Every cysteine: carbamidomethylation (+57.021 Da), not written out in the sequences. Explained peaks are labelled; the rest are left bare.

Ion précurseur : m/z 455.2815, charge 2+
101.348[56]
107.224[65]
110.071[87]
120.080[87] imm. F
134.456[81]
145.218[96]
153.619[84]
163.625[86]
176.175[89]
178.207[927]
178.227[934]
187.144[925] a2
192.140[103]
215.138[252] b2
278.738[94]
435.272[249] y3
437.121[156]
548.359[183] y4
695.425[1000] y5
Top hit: TLFILFR (prob. 0.98)
Molecular formula: C46H72N10O9 | Calculated mass: 908.5484 Da | Error: +0.1 ppm | Cleavages seen: 3 of 6 | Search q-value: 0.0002 | From protein: Zinc finger CCHC domain-containing protein 3 (ZCCHC3, Q9NUD5) | Location: 254-260 | Organism: Homo sapiens | Order not shown by the fragments: T1-L2, L5-R7

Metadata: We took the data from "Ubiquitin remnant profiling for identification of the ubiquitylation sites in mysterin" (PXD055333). The biological material was derived from Homo sapiens. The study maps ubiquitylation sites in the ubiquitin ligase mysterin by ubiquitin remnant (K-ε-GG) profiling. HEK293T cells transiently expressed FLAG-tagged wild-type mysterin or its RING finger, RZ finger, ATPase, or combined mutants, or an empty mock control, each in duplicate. Conditions of this sample: strain: HEK293T; material: cells; extract: K-ε-GG ubiquitin remnant peptide enrichment. Protease for the digest: trypsin. Tandem mass spectra were obtained on Orbitrap Fusion Lumos by means of HCD fragmentation.